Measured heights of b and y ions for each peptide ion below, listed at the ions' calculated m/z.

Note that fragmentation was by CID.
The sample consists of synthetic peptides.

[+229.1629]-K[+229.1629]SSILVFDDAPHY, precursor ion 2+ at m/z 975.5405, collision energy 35
319.140 : 18 [y2]
416.193 : 33 [y3]
487.230 : 14 [y4]
543.868 : 18 [b6²⁺]
587.428 : 15 [b1]
595.298 : 1 [y10²⁺]
602.257 : 23 [y5]
617.402 : 10 [b7²⁺]
638.814 : 2 [y11²⁺]
674.460 : 25 [b2]
682.330 : 2 [y12²⁺]
717.284 : 11 [y6]
732.429 : 96 [b9²⁺]
761.492 : 11 [b3]
767.948 : 48 [b10²⁺]
816.474 : 36 [b11²⁺]
864.352 : 25 [y7]
874.576 : 24 [b4]
885.004 : 100 [b12²⁺]
963.421 : 6 [y8]
987.660 : 26 [b5]
1076.505 : 9 [y9]
1086.729 : 47 [b6]
1189.589 : 4 [y10]
1233.797 : 20 [b7]
1276.621 : 4 [y11]
1348.824 : 64 [b8]
1363.653 : 8 [y12]
1463.851 : 92 [b9]
1534.888 : 100 [b10]
1631.941 : 1 [b11]

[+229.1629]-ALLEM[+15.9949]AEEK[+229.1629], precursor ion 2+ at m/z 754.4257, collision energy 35
301.207 : 50 [b1]
376.276 : 100 [y1]
414.291 : 100 [b2]
505.318 : 100 [y2]
527.375 : 100 [b3]
656.418 : 100 [b4]
705.398 : 50 [y4]
852.433 : 50 [y5]
981.476 : 50 [y6]
1003.533 : 50 [b7]
1094.560 : 50 [y7]
1132.576 : 50 [b8]

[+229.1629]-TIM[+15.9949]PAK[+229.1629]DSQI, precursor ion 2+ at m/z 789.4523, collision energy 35
331.218 : 11 [b1]
444.302 : 22 [b2]
591.337 : 22 [b3]
616.360 : 100 [b7²⁺]
659.876 : 22 [b8²⁺]
723.905 : 33 [b9²⁺]
759.427 : 33 [b5]
987.567 : 44 [y7]

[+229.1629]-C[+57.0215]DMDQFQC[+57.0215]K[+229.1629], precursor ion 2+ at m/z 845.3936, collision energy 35
376.276 : 38 [y1]
390.201 : 8 [b1]
470.250 : 3 [y5²⁺]
505.228 : 40 [b2]
527.763 : 1 [y6²⁺]
536.306 : 18 [y2]
593.283 : 3 [y7²⁺]
636.268 : 9 [b3]
650.797 : 1 [y8²⁺]
664.365 : 17 [y3]
751.295 : 100 [b4]
811.433 : 32 [y4]
879.354 : 12 [b5]
939.492 : 58 [y5]
1026.422 : 9 [b6]
1054.519 : 14 [y6]
1154.481 : 12 [b7]
1185.559 : 30 [y7]
1300.586 : 11 [y8]
1314.511 : 7 [b8]

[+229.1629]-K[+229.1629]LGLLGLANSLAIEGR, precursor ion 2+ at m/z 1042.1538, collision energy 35
361.183 : 4 [y3]
430.235 : 2 [y8²⁺]
474.267 : 6 [y4]
522.296 : 1 [y10²⁺]
545.304 : 11 [y5]
587.428 : 98 [b1]
612.926 : 19 [b8²⁺]
658.388 : 11 [y6]
663.891 : 1 [y13²⁺]
669.947 : 23 [b9²⁺]
692.401 : 2 [y14²⁺]
700.512 : 38 [b2]
713.463 : 52 [b10²⁺]
745.420 : 17 [y7]
748.943 : 3 [y15²⁺]
757.534 : 35 [b3]
770.005 : 40 [b11²⁺]
805.524 : 85 [b12²⁺]
859.463 : 23 [y8]
862.066 : 20 [b13²⁺]
870.618 : 63 [b4]
926.587 : 23 [b14²⁺]
930.500 : 42 [y9]
955.098 : 18 [b15²⁺]
983.702 : 85 [b5]
1100.606 : 100 [y11]
1153.807 : 39 [b7]
1213.690 : 53 [y12]
1224.844 : 25 [b8]
1326.774 : 16 [y13]
1338.887 : 21 [b9]
1383.795 : 98 [y14]
1425.919 : 11 [b10]
1496.880 : 92 [y15]
1539.003 : 18 [b11]
1610.041 : 19 [b12]
1723.125 : 14 [b13]
1852.167 : 33 [b14]
1909.189 : 17 [b15]

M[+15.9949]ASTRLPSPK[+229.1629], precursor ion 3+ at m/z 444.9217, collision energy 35
219.080 : 15 [b2]
237.168 : 17 [y2²⁺]
329.210 : 8 [y4²⁺]
338.676 : 6 [b6²⁺]
376.276 : 15 [y1]
387.202 : 6 [b7²⁺]
407.159 : 4 [b4]
430.718 : 35 [b8²⁺]
463.803 : 4 [y6²⁺]
473.328 : 25 [y2]
514.327 : 27 [y7²⁺]
557.843 : 100 [y8²⁺]
560.361 : 6 [y3]
593.361 : 19 [y9²⁺]
657.413 : 4 [y4]
676.345 : 6 [b6]
860.429 : 4 [b8]